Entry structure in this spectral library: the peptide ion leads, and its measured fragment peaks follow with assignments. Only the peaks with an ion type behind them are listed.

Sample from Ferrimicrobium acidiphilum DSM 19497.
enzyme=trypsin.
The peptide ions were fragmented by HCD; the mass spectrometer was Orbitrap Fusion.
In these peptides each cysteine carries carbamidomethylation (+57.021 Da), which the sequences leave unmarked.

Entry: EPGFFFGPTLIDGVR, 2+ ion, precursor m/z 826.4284
175.12 <2.8> "y1"
199.11 <1.3> "a2"
209.09 <3.2> "b2-H2O"
267.15 <2.0> "int. FF-CO"
295.14 <2.0> "int. FF"
302.15 <1.8> "int. PGF"
331.21 <12.0> "y3"
352.17 <1.9> "int. GFF"
403.20 <2.0> "a4"
413.18 <34.5> "b4-H2O"
431.20 <4.8> "b4"
446.24 <7.3> "y4"
449.22 <2.1> "int. PGFF"
550.26 <2.0> "a5"
559.32 <5.1> "y5"
560.25 <29.6> "b5-H2O"
578.26 <5.0> "b5"
611.33 <2.9> "y11++"
672.41 <2.9> "y6"
697.34 <1.9> "a6"
707.32 <6.2> "b6-H2O"
725.33 <3.9> "b6"
761.91 <5.9> "y14++"
764.34 <4.6> "b7-H2O"
782.36 <2.5> "b7"
817.43 <2.0> "precursor-H2O++"
870.50 <32.4> "y8"
909.52 <1.7> "y9-H2O"
910.50 <1.7> "y9-NH3"
927.53 <100.0> "y9"
1074.59 <79.3> "y10"
1221.66 <39.3> "y11"
1368.73 <2.3> "y12"
1425.75 <6.1> "y13"
ID confidence: very strong

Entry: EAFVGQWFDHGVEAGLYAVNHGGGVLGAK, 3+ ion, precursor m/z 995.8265
201.09 <8.5> "b2"
275.17 <8.4> "y3"
330.14 <4.2> "b3-H2O"
348.16 <18.9> "b3"
388.26 <5.5> "y4"
398.23 <4.8> "y9++"
447.22 <5.4> "b4"
455.25 <5.4> "y10++"
504.78 <4.7> "y11++"
540.30 <6.2> "y12++"
621.84 <7.6> "y13++"
632.31 <4.3> "b6"
658.39 <18.6> "y8"
742.41 <4.2> "y16++"
795.45 <14.8> "y9"
815.87 <10.5> "b15++"
818.39 <4.8> "b7"
872.41 <6.1> "b16++"
880.11 <9.3> "y26+++"
880.45 <19.3> "y26+++ isotope"
884.97 <9.5> "y19++"
909.49 <26.6> "y10"
929.13 <12.1> "y27+++"
929.47 <26.9> "y27+++ isotope"
953.50 <18.7> "y20++"
989.46 <5.0> "b18++"
989.83 <32.6> "precursor-H2O+++"
990.16 <100.0> "precursor-NH3+++"
1008.56 <16.0> "y11"
1011.01 <10.0> "y21++"
1079.60 <16.2> "y12"
1084.55 <23.7> "y22++"
1164.55 <4.7> "b21++"
1177.59 <22.0> "y23++"
1178.09 <34.9> "y23++ isotope"
1217.54 <4.7> "b10"
1241.61 <4.9> "y24++"
1242.12 <8.3> "y24++ isotope"
1242.65 <18.1> "y13"
1261.62 <6.5> "y25-NH3++"
1270.13 <33.8> "y25++"
1270.63 <61.8> "y25++ isotope"
1319.66 <8.8> "y26++"
1356.16 <5.1> "b26++"
1356.66 <13.3> "b26++ isotope"
1373.62 <5.5> "b12"
1420.19 <4.8> "b28++"
1420.68 <12.5> "b28++ isotope"
1630.74 <5.8> "b15"
1743.81 <6.0> "b16"
1744.82 <7.5> "b16 isotope"
ID confidence: very strong